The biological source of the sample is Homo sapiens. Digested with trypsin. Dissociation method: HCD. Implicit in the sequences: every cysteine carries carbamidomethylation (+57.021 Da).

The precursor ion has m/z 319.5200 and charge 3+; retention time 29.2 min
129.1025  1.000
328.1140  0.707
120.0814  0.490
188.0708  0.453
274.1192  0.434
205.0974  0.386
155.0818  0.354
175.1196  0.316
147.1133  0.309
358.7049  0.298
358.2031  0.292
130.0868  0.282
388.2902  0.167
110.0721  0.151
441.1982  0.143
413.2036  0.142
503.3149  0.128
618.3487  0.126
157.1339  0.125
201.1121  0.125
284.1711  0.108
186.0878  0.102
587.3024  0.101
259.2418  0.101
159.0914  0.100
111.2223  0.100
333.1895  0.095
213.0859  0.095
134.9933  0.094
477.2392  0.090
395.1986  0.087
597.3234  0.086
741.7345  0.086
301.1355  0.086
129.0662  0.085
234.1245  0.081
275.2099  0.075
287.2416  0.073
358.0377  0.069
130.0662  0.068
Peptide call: QIPN(deam)DLKK
Posterior probability: 0.99
Monoisotopic mass: 955.5338 Da
Explained intensity: 29%
Bond coverage: 6 of 7
Source protein: PiggyBac transposable element-derived protein 4 (PGBD4, Q96DM1)
Location: 360-367
Taxon: Homo sapiens
Labelled peaks:
- 147.11: y(1)
- 275.21: y(2)
- 388.29: y(3)
- 503.31: y(4)
- 618.35: y(5)
- 358.20: y(6)++
- 129.10: y(1)-H2O
- 130.09: y(1)-NH3